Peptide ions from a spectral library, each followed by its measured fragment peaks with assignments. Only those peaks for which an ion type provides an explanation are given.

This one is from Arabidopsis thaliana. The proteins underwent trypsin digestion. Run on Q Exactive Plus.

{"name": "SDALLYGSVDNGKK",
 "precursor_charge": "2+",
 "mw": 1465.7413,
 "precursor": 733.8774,
 "peaks": [[129.102,12,"y1-H2O"],[130.086,6,"y1-NH3"],[136.075,6,"imm Y"],[147.113,14,"y1"],[157.133,4,"int. AL-CO"],[175.071,3,"a2"],[185.128,7,"int. AL"],[186.123,3,"int. GK"],[199.179,4,"int. LL-CO"],[203.066,16,"b2"],[227.175,3,"int. LL"],[246.108,4,"a3"],[274.103,100,"b3"],[275.207,3,"y2"],[298.210,6,"int. ALL"],[300.154,5,"int. DAL"],[332.228,4,"y3"],[359.193,18,"a4"],[369.174,4,"b4-H2O"],[387.187,55,"b4"],[429.242,4,"y4-NH3"],[446.270,13,"y4"],[472.272,9,"a5"],[482.259,5,"b5-H2O"],[484.244,3,"y9++"],[500.271,11,"b5"],[540.787,3,"y10++"],[561.293,5,"y5"],[660.368,4,"y6"],[663.327,4,"b6"],[747.401,11,"y7"],[804.420,55,"y8"],[949.462,3,"y9-H2O"],[950.460,9,"y9-NH3"],[967.484,79,"y9"],[1063.531,3,"y10-NH3"],[1080.565,36,"y10"],[1135.518,3,"b11"]]}
Estimated confidence: 99%

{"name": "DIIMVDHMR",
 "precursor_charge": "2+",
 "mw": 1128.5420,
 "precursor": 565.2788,
 "peaks": [[86.097,100,"imm L/I"],[104.053,3,"imm M"],[110.071,7,"imm H"],[112.087,2,"imm R-NH3"],[158.092,3,"y1-NH3"],[175.119,25,"y1"],[199.181,3,"int. II-CO"],[201.123,70,"a2"],[217.137,10,"int. IM-CO"],[227.176,2,"int. II"],[229.118,48,"b2"],[245.132,6,"int. IM"],[306.160,4,"y2"],[342.201,14,"b3"],[394.680,7,"y6++"],[443.217,25,"y3"],[451.220,7,"y7++"],[558.244,17,"y4"],[657.311,26,"y5"],[788.353,50,"y6"],[901.435,24,"y7"]]}
Estimated confidence: 99%

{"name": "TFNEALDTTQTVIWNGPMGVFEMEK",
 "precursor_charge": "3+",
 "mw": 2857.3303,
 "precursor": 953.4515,
 "peaks": [[201.123,11,"int. TV"],[212.103,17,"int. TQ-H2O"],[221.128,52,"a2"],[230.114,10,"int. TQ"],[244.093,21,"int. NE"],[249.123,21,"b2"],[276.156,9,"y2"],[301.129,12,"int. WN"],[315.130,16,"int. NEA"],[363.166,13,"b3"],[407.195,20,"y3"],[492.205,31,"b4"],[534.248,22,"y9++"],[536.237,24,"y4"],[545.234,11,"b5-H2O"],[563.245,18,"b5"],[658.321,12,"b6-H2O"],[659.305,13,"b6-NH3"],[676.327,18,"b6"],[683.306,56,"y5"],[704.311,12,"y12-NH3++"],[782.376,15,"y6"],[791.359,12,"b7"],[839.397,36,"y7"],[892.401,10,"b8"],[970.444,11,"y8"],[975.452,12,"b9-H2O"],[1067.483,53,"y9"],[1121.513,9,"b10"],[1124.510,100,"y10"],[1204.548,25,"b11-H2O"],[1221.525,20,"y11-NH3"],[1222.552,22,"b11"],[1238.557,68,"y11"],[1303.619,14,"b12-H2O"],[1321.635,8,"b12"],[1407.601,32,"y12-NH3"],[1424.638,66,"y12"],[1520.708,11,"y13-NH3"],[1521.700,11,"y13-NH3 isotope"],[1537.724,30,"y13"]]}
Estimated confidence: 99%

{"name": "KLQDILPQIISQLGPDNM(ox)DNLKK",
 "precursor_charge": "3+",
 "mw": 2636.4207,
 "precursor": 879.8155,
 "peaks": [[199.179,6,"int. IL-CO"],[201.124,8,"int. IS"],[216.097,14,"int. SQ"],[226.118,33,"int. PQ"],[227.175,4,"int. IL"],[242.150,10,"int. LQ"],[242.185,7,"b2"],[244.093,5,"int. QD"],[275.206,9,"y2"],[311.172,5,"int. ISQ-H2O"],[329.181,10,"int. ISQ"],[339.202,21,"int. LPQ"],[357.176,11,"int. LQD"],[370.248,6,"b3"],[439.724,6,"y7++"],[442.266,5,"int. QIIS"],[452.289,18,"int. ILPQ"],[468.779,23,"b8++"],[470.257,9,"int. LQDI"],[485.268,7,"b4"],[502.334,10,"y4"],[525.321,34,"b9++"],[539.320,4,"int. PQIIS"],[542.276,5,"y10-CH4SO++"],[545.762,19,"y9++"],[574.273,26,"y10++"],[581.333,4,"b5-NH3"],[581.861,11,"b10++"],[598.355,26,"b5"],[616.377,4,"b11-H2O++"],[625.383,11,"b11++"],[630.815,10,"y11++"],[667.375,8,"int. PQIISQ"],[680.398,4,"b12-H2O++"],[683.448,6,"a6"],[689.407,5,"b12++"],[693.432,5,"b6-H2O"],[694.416,5,"b6-NH3"],[711.439,88,"b6"],[738.360,7,"y13++"],[745.950,6,"b13++"],[746.456,6,"b13++ isotope"],[794.903,5,"y14++"],[808.493,6,"b7"],[814.438,5,"y7-CH4SO"],[932.001,5,"y17-CH4SO++"],[936.550,81,"b8"],[964.000,21,"y17++"],[1026.519,17,"y9-CH4SO"],[1032.599,5,"b9-NH3"],[1049.636,70,"b9"],[1059.540,9,"b19-H2O++"],[1083.541,38,"y10-CH4SO"],[1090.519,49,"y9"],[1129.527,6,"y10-H2O"],[1130.517,9,"y10-NH3"],[1147.540,100,"y10"],[1162.720,25,"b10"],[1196.618,10,"y11-CH4SO"],[1232.719,4,"b11-NH3"],[1249.753,8,"b11"],[1260.625,35,"y11"],[1371.661,8,"y12-NH3"],[1377.821,10,"b12"],[1388.680,8,"y12"],[1411.719,14,"y13-CH4SO"],[1475.718,36,"y13"],[1490.880,7,"b13"],[1547.919,6,"b14"],[1588.809,10,"y14"]]}
Estimated confidence: 99%

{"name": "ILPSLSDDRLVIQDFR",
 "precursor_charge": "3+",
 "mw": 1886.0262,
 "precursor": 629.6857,
 "peaks": [[157.097,15,"int. PS-CO"],[167.082,17,"int. PS-H2O"],[173.128,22,"int. SL-CO"],[175.119,13,"y1"],[185.092,23,"int. PS"],[199.180,57,"a2"],[201.123,15,"int. SL"],[227.176,20,"b2"],[242.149,5,"int. IQ"],[322.187,100,"y2"],[523.808,7,"y8++"],[565.273,5,"y4"],[581.324,21,"y9++"],[678.357,9,"y5"],[682.352,21,"y11++"],[738.896,19,"y12++"],[773.406,5,"y13-H2O++"],[782.408,46,"y13++"],[830.937,92,"y14++"]]}
Estimated confidence: 99%

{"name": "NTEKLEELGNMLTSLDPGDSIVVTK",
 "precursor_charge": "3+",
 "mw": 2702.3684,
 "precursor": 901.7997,
 "peaks": [[188.103,4,"a2"],[189.086,3,"int. TS"],[201.123,4,"int. SL"],[215.138,4,"y4-NH3++"],[216.098,11,"b2"],[218.095,2,"int. NM-CO"],[230.150,2,"y2-H2O"],[245.130,2,"int. ML"],[246.090,2,"int. NM"],[248.160,12,"y2"],[270.107,6,"int. DPG"],[285.155,3,"int. LGN"],[303.111,3,"int. GNM"],[316.150,4,"int. SLD"],[327.129,3,"b3-H2O"],[345.139,3,"b3"],[347.229,10,"y3"],[357.139,2,"int. PGDS"],[416.193,2,"int. LGNM"],[417.198,7,"int. TSLD"],[446.296,11,"y4"],[458.260,16,"y9++"],[470.225,4,"int. PGDSI"],[473.234,2,"b4"],[507.759,3,"b9++"],[515.773,2,"y10++"],[555.775,6,"b10-H2O++"],[556.269,8,"b10-NH3++"],[564.780,17,"b10++"],[569.294,10,"b5-NH3"],[586.323,5,"b5"],[621.293,4,"b11-H2O++"],[630.301,21,"b11++"],[646.412,9,"y6"],[686.844,3,"b12++"],[698.335,2,"b6-NH3"],[715.361,9,"b6"],[728.362,2,"b13-H2O++"],[728.857,3,"b13-NH3++"],[737.368,3,"b13++"],[761.441,3,"y7"],[771.876,2,"b14-H2O++"],[818.463,6,"y8"],[844.404,11,"b7"],[886.427,3,"b16-NH3++"],[897.503,4,"y9-H2O"],[915.513,100,"y9"],[940.461,2,"b8-NH3"],[957.486,10,"b8"],[997.481,2,"b9-NH3"],[1014.511,9,"b9"],[1030.540,41,"y10"],[1110.548,2,"b10-H2O"],[1111.533,6,"b10-NH3"],[1128.552,23,"b10"],[1143.624,13,"y11"],[1230.656,19,"y12"],[1242.573,5,"b11-NH3"],[1259.596,15,"b11"],[1331.705,26,"y13"],[1355.655,3,"b12-NH3"],[1372.674,5,"b12"],[1444.781,6,"y14"],[1788.881,5,"b16"]]}
Estimated confidence: 99%